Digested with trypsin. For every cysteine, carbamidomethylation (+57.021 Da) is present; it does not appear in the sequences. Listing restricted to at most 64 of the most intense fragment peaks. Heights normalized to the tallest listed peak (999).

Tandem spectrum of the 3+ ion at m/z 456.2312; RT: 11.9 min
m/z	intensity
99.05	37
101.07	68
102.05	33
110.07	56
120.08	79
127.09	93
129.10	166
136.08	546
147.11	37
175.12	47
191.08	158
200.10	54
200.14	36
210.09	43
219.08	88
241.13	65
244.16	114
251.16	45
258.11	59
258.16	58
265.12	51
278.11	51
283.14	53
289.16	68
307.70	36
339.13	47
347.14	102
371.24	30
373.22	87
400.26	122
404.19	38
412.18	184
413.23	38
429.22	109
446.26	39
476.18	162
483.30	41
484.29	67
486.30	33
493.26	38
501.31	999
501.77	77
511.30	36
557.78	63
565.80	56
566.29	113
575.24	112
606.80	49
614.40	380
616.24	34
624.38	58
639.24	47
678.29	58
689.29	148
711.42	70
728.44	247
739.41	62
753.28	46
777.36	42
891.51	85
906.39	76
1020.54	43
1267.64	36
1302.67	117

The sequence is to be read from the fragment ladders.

The precursor at m/z 456.2312, charge 3+, has a neutral mass of 1365.672 Da.

Take water plus a proton (19.018) as the start and read the y series from the C-terminus:
y1 147.11: +128.09 = K
y2 244.16: +97.05 = P
y3 400.26: +156.10 = R
y4 501.31: +101.05 = T
y5 614.40: +113.09 = L/I
y6 728.44: +114.04 = N
y7 891.51: +163.07 = Y
y8 1020.54: +129.03 = E
From the final y ion to the whole peptide (MH+): 346.14 = an open gap

We read the b series from the N-terminus, starting from a proton (1.007):
b2 219.08: +218.07 = a gap that may be A + M(+15.99), or M + S (this step gives no order)
b3 347.14: +128.06 = Q
b4 476.18: +129.04 = E
b5 639.24: +163.06 = Y
b6 753.28: +114.04 = N

So far the sequence reads {218.07}QEYNLTRPK, with masses in place of the unread parts. Each L may be isoleucine.

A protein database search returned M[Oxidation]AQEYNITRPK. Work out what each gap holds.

218.07 Da is M[Oxidation]A, whose residues add up to 218.073.
Peptide mass: 1365.671 Da (calculated).

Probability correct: 99%
Peaks accounted for: 101.07 imm Q; 102.05 imm E; 129.10 y1-H2O; 136.08 imm Y; 147.11 y1; 191.08 a2; 200.10 int AQ; 219.08 b2; 244.16 y2; 251.16 y4^2+; 258.11 int QE; 258.16 int TR; 278.11 int YN; 283.14 b3-CH4SO; 307.70 y5^2+; 347.14 b3; 371.24 int ITR; 400.26 y3; 412.18 b4-CH4SO; 446.26 y7^2+; 476.18 b4; 483.30 y4-H2O; 484.29 y4-NH3; 501.31 y4; 501.77 y8-H2O^2+; 565.80 y9-H2O^2+; 566.29 y9-NH3^2+; 614.40 y5; 639.24 b5; 689.29 b6-CH4SO; 711.42 y6-NH3; 728.44 y6; 753.28 b6; 891.51 y7; 1020.54 y8